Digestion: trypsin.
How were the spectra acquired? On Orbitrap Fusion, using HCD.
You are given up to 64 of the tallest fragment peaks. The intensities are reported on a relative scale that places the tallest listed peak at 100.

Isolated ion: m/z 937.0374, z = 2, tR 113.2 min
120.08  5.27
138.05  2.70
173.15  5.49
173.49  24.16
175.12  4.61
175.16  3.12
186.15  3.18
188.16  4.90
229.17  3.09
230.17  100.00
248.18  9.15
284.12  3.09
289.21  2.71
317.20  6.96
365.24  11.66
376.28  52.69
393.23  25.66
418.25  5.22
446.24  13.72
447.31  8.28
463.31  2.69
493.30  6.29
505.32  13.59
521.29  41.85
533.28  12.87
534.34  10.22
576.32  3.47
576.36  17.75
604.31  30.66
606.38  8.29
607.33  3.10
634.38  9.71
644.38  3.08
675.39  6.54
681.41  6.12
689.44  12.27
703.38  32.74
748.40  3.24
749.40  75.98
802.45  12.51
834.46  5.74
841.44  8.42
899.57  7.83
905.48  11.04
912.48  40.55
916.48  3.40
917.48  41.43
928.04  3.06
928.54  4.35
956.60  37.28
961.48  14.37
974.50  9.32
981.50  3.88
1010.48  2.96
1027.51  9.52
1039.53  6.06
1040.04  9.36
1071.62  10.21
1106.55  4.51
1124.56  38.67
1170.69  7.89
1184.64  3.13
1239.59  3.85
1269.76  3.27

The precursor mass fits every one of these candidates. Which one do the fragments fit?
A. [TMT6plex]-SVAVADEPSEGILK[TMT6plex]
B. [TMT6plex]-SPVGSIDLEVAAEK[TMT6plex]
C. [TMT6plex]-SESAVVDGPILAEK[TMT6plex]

C, i.e. [TMT6plex]-SESAVVDGPILAEK[TMT6plex].

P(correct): 0.99
Peak identities: whole tag 230.17, a1 289.21, b1 317.20, y1 376.28, a2 418.25, b2 446.24, y2 505.32, b3 533.28, a4 576.32, y3 576.36, b4 604.31, a5 675.39, y4 689.44, b5 703.38, b6 802.45, y6 899.57, b7 917.48, parent-H2O^2+ 928.04, parent-H2O^2+ 13C 928.54, y7 956.60, b8 974.50, y8 1071.62, y9 1170.69, b10 1184.64, y10 1269.76
Another precursor seems to contribute: [TMT6plex]-YQIDPDAC[Carbamidomethyl]FSAK[TMT6plex] (2+, m/z 936.98): y2 447.31, b2 521.29, y3 534.34, b3 634.38, y4 681.41, b4 749.40, y5 841.44, y6 912.48, b6 961.48, y7 1027.51, y8 1124.56, y9 1239.59